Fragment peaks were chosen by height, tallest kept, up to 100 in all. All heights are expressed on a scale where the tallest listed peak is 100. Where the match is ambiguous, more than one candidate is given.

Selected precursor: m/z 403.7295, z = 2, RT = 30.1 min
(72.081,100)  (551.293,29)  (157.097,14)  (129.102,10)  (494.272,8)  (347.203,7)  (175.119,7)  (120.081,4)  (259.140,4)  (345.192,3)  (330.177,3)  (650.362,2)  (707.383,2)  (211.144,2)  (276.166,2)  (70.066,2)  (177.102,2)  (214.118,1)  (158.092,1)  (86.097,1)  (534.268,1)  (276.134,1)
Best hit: VGVGFATR (prob. 99%)
Mods: none
Calculated mass: 805.4446 Da
Matched intensity: 97%
Backbone bonds with an ion: 7 of 7
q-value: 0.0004
Source protein: Fatty acid-binding protein, adipocyte (FABP4, P15090)
Precursor neutral mass: 805.444 Da
Order taken from the database: none
Fragment matches: 72.081: immonium V | 551.293: y5 | 157.097: b2 | 129.102: a2 | 494.272: y4 | 347.203: y3 | 175.119: y1 | 120.081: immonium F | 259.140: y2-NH3 | 345.192: y7-H2O++ | 330.177: y3-NH3 | 650.362: y6 | 707.383: y7 | 276.166: y2 | 214.118: internal GVG | 158.092: y1-NH3 | 534.268: y5-NH3 | 276.134: internal GFA

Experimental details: The sample derives from Homo sapiens. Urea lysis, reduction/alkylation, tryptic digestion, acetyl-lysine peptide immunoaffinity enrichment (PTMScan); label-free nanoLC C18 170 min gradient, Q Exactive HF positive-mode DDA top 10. Sample details: strain: SGBS; material: differentiating adipocytes (cells); treatment: adipogenic differentiation; extract: acetyl-lysine immunoaffinity enriched peptides. The protease used was trypsin. Note that the instrument was Q Exactive HF.